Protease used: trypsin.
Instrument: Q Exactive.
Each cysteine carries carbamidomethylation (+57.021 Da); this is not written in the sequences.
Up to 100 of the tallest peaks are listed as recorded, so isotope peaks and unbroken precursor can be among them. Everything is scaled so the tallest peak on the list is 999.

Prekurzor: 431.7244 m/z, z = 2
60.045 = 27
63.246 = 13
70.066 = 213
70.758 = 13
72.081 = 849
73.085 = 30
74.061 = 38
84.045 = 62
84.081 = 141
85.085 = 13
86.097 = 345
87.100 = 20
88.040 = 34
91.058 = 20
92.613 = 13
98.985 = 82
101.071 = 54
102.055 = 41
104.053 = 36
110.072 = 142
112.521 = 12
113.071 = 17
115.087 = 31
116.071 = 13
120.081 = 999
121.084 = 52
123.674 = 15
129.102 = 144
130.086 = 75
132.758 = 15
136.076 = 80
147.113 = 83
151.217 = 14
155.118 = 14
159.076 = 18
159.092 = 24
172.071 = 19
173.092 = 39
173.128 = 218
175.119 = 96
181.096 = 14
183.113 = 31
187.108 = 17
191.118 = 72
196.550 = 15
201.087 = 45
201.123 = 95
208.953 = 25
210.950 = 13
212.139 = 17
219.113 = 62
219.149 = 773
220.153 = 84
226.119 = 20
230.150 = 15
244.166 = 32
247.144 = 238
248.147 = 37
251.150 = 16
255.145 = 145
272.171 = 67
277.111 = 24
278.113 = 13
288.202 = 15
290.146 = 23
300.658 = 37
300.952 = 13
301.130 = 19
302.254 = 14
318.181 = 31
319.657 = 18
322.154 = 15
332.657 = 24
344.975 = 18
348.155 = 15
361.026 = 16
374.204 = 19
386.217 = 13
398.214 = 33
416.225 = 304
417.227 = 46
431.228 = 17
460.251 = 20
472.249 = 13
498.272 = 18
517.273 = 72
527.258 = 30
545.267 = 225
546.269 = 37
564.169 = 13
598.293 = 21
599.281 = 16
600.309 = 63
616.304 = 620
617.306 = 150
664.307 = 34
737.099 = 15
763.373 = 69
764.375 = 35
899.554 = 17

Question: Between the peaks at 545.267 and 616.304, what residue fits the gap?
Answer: The separation is 71.037, consistent with alanine (A) at residue mass 71.037.

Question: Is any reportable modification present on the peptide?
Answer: Negative.

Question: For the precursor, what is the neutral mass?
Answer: Computed: 861.434 Da. Method: (m/z − 1.00728) × 2.

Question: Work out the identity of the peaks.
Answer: imm(S) at 60.05, imm(P) at 70.07, imm(V) at 72.08, imm(V) isotope at 73.09, imm(E-H2O) at 84.05, imm(E) at 102.06, imm(F) at 120.08, imm(F) isotope at 121.08, internal-AE-CO at 173.09, y1 at 175.12, internal-FA-CO at 191.12, internal-AE at 201.09, internal-FA at 219.11, a2 at 219.15, a2 isotope at 220.15, b2 at 247.14, b2 isotope at 248.15, y2-NH3 at 255.15, y2 at 272.17, b3 at 318.18, internal-FAE at 348.16, y4-H2O at 398.21, y4 at 416.23, y4 isotope at 417.23, y5-H2O at 527.26, y5 at 545.27, y5 isotope at 546.27, y6-H2O at 598.29, y6-NH3 at 599.28, y6 at 616.30, y6 isotope at 617.31, y7 at 763.37, y7 isotope at 764.38

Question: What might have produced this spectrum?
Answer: VFAEGSPR
Match confidence: near certain, 99%